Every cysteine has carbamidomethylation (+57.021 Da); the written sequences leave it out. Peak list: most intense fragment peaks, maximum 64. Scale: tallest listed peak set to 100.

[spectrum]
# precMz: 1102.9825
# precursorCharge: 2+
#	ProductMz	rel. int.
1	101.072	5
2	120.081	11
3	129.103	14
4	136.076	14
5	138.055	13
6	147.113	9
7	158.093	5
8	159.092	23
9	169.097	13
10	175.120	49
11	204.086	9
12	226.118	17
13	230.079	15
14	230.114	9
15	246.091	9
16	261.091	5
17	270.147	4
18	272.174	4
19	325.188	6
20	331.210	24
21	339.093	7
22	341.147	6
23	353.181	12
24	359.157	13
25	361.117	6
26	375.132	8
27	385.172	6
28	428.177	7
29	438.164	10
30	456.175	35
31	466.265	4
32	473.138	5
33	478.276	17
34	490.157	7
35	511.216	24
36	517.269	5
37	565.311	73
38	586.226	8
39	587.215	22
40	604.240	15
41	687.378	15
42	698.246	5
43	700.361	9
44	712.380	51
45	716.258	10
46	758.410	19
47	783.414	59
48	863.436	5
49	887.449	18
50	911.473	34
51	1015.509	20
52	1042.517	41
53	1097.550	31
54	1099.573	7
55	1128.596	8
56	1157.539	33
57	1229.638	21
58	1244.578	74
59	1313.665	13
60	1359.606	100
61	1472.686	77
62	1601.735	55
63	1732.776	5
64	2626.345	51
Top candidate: GSVDNMELDSDMQAFSFGVR
ID confidence: 99%
Theoretical neutral mass: 2203.9514 Da
Error: -0.4 ppm
Backbone bonds with an ion: 15 of 19
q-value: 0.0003
Measured neutral mass: 2203.950 Da
Residues whose order the peaks leave open: G1-D4, G18-V19
Assigned peaks:
101.072 Q immonium
120.081 F immonium
158.093 y1-NH3
175.120 y1
226.118 b3-H2O
230.079 internal DN
246.091 internal NM
261.091 internal ME
331.210 y3
341.147 b4-H2O
359.157 b4
361.117 internal DNM
375.132 internal NME
456.175 b5-NH3
478.276 y4
565.311 y5
586.226 b6-H2O
587.215 b6-NH3
604.240 b6
712.380 y6
716.258 b7-NH3
783.414 y7
911.473 y8
1042.517 y9
1157.539 y10
1244.578 y11
1359.606 y12
1472.686 y13
1601.735 y14
1732.776 y15

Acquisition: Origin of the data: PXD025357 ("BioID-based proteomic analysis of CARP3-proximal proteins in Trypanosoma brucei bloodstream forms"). The sample was prepared from Trypanosoma brucei. Cleaved with trypsin. Acquisition instrument: Q Exactive. These are deconvoluted peaks, so an ion of higher charge, the precursor included, can appear at its 1+ m/z.